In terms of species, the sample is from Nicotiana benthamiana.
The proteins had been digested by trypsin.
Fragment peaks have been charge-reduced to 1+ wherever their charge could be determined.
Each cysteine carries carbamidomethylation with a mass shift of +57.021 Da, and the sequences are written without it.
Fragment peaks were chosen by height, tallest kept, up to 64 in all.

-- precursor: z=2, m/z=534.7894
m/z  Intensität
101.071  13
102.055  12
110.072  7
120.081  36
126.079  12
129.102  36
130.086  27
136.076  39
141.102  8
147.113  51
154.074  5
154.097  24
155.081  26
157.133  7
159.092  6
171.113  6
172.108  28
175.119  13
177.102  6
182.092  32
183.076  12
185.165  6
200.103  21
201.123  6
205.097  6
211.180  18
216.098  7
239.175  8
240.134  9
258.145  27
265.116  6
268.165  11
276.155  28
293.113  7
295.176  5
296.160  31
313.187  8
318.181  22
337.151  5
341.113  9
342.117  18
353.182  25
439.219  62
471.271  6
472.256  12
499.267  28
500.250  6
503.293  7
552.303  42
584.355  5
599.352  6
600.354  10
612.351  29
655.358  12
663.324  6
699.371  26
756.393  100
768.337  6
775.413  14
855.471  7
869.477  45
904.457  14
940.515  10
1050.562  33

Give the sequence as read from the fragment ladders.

Precursor m/z 534.7894 at 2+ works out to 1067.564 Da neutral mass.

y series (read from the C-terminus; start 19.018, water plus a proton):
y1 147.113: +128.095 = K
y2 276.155: +129.042 = E
y3 439.219: +163.064 = Y
y4 552.303: +113.084 = L/I
y5 699.371: +147.068 = F
y6 756.393: +57.022 = G
y7 869.477: +113.084 = L/I
y8 940.515: +71.038 = A
Remaining mass between the last y ion and MH+: 128.06 = Q

Reading the b ions from the N-terminus, with a proton (1.007) as the start:
b2 200.103: +199.096 = a gap consistent with A + Q
b3 313.187: +113.084 = L/I

Match: QALGFIYEK, calculated mass 1067.565 Da. The steps do not tell L from I, so the letters chosen there are not shown by the ladders.

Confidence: 99%
Fragment matches: y6 = 756.393 | y3 = 439.219 | y1 = 147.113 | y7 = 869.477 | y4 = 552.303 | imm. Y = 136.076 | y1-H2O = 129.102 | imm. F = 120.081 | b2-H2O = 182.092 | b3-NH3 = 296.160 | b6-H2O = 612.351 | y2 = 276.155 | a2 = 172.108 | b5-H2O = 499.267 | y2-H2O = 258.145 | y1-NH3 = 130.086 | y5 = 699.371 | b4-NH3 = 353.182 | LGF internal = 318.181 | b2 = 200.103 | b7-H2O = 775.413 | b8-H2O = 904.457 | a1 = 101.071 | imm. E = 102.055 | b2-NH3 = 183.076 | y8 = 940.515 | b3 = 313.187 | YE internal = 293.113 | GF-CO internal = 177.102 | b5-NH3 = 500.250 | GF internal = 205.097 | YE-CO internal = 265.116 | LG internal = 171.113 | b3-H2O = 295.176